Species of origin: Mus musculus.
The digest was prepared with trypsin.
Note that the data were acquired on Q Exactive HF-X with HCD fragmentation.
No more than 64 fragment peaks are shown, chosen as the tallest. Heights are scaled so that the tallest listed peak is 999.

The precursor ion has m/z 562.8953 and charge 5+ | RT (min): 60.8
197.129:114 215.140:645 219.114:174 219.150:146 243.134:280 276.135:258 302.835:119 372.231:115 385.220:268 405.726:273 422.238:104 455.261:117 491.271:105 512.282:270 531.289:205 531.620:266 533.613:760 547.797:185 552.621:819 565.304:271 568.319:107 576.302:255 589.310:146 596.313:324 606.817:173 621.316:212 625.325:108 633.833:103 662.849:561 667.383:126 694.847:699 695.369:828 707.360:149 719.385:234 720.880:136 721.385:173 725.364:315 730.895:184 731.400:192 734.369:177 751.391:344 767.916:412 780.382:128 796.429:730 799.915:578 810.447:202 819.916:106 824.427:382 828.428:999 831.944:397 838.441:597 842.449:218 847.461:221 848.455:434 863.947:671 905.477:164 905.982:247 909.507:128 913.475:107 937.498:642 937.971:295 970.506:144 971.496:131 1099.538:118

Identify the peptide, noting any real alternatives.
{"LEDGRGPLVFAGPIFM(+15.99)NHREQALAR": "99%"}

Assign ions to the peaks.
215.140 [a2], 219.114 [int FA], 243.134 [b2], 276.135 [int FAG], 422.238 [y7(2+)], 533.613 [y13(3+)], 547.797 [y9(2+)], 552.621 [y14(3+)], 576.302 [y15(3+)], 589.310 [y10-CH4SO(2+)], 606.817 [b12(2+)], 621.316 [y10(2+)], 625.325 [y16(3+)], 662.849 [y11-CH4SO(2+)], 694.847 [y11(2+)], 707.360 [b7-H2O], 725.364 [b7], 751.391 [y12(2+)], 767.916 [y13-CH4SO(2+)], 796.429 [y14-CH4SO(2+)], 799.915 [y13(2+)], 810.447 [a8], 819.916 [y14-NH3(2+)], 828.428 [y14(2+)], 831.944 [y15-CH4SO(2+)], 838.441 [b8], 863.947 [y15(2+)], 937.498 [b9]

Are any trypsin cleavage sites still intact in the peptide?
The missed-cleavage count is 2, with no cut after R5 and R19.

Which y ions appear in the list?
y7, y9, y10, y11, y12, y13, y14, y15 and y16.